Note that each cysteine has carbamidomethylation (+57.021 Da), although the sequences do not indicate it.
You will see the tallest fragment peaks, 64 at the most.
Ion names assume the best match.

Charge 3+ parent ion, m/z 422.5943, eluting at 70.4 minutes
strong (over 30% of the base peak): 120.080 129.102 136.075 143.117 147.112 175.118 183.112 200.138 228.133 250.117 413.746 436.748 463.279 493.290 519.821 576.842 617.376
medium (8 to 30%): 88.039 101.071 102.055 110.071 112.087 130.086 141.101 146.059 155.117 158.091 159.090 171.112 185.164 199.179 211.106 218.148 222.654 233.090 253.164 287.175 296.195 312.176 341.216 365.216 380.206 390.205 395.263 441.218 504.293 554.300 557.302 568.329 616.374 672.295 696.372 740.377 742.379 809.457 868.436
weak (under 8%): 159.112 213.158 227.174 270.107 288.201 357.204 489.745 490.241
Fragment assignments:
mz,ion
175.118,y1+ +R
557.302,y5+
357.204,y6++ +R
413.746,y7++ +I
463.279,y8++ +V
519.821,y9++ +L
576.842,y10++ +N
228.133,b2+ +LN
341.216,b3+ +L
158.091,y1-NH3+
696.372,y6-NH3+
809.457,y7-NH3+
568.329,y10-NH3++
211.106,b2-NH3+
200.138,a2+
185.164,int(LV-CO)
213.158,int(LV)
102.055,immonium E
112.087,immonium R-NH3
Candidate sequences:
  LNLVIRPVGER (secure, 99%)
Modifications: none
Explained intensity: 44%
Protein match: Ubiquitin like 4A (UBL4A, A0A671V7F3)
Residues: 67-77
Protein's organism: Sparus aurata
Observed mass: 1264.761 Da
Residues whose order the peaks leave open: P7-E10

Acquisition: Sample organism: Sparus aurata. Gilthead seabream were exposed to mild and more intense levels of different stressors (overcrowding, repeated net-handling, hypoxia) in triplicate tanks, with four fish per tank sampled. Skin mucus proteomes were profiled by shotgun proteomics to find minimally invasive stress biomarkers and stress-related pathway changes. Conditions of this sample: material: skin mucus; treatment: hypoxia. Cleavage enzyme: trypsin. Run on Q Exactive.